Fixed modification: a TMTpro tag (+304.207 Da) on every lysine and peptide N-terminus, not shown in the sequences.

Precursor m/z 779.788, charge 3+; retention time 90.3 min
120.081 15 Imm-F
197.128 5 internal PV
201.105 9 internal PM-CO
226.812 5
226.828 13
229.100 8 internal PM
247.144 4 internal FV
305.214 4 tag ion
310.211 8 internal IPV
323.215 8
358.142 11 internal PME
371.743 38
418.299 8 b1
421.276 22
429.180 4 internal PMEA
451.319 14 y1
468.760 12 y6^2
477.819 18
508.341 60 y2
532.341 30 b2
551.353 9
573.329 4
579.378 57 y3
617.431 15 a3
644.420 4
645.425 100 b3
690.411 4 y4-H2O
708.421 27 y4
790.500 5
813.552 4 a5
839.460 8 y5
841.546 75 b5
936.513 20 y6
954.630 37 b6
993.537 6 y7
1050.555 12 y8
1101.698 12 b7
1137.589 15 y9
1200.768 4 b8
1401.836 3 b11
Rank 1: LNIPVIFVSGGPMEAGK
Conf.: 99%
Mods: only the fixed ones
Molecular formula: C95[13C]14H179N21[15N]4O28S
Share of listed intensity explained: 82%

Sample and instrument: The digesting enzyme was trypsin. Which instrument? Orbitrap Fusion Lumos.